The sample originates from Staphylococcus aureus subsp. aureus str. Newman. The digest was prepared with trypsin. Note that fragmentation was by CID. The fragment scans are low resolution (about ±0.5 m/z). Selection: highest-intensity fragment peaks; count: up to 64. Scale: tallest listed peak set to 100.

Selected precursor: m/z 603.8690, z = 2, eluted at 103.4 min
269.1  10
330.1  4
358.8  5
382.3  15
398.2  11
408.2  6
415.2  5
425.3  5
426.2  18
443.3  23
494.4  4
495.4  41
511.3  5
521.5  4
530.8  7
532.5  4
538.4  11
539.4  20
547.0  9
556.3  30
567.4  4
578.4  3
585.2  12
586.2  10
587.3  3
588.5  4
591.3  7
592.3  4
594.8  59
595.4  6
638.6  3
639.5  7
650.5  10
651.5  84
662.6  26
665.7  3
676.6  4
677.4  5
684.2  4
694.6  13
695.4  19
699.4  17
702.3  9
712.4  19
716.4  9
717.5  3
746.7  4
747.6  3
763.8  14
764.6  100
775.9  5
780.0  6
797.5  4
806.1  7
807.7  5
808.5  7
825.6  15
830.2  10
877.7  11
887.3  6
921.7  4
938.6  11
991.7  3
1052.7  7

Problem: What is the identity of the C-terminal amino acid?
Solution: K, lysine.

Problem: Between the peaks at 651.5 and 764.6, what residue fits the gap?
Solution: Between the peaks lies a gap of 113.1, matching leucine or isoleucine (L/I), for which the residue mass is 113.1.

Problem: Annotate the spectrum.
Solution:
- y2 +NK(+8), 269.1
- y3 +L, 382.3
- y4 +I, 495.4
- y6 +GV, 651.5
- y7 +L, 764.6
- y8 +I, 877.7
- y9 +N, 991.7
- b4, 330.1
- b5 +I, 443.3
- b6 +L, 556.3
- b8 +GV, 712.4
- b9 +I, 825.6
- b10 +L, 938.6
- b11 +N, 1052.7
- b5-H2O, 425.3
- b5-NH3, 426.2
- b6-H2O, 538.4
- b6-NH3, 539.4
- b8-NH3, 695.4
- b9-NH3, 808.5
- b10-NH3, 921.7
- a9, 797.5
- prec-H2O++, 594.8

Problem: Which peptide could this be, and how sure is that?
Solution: AGSNILGVILNK(+8)
Confidence: confident
Other contenders: -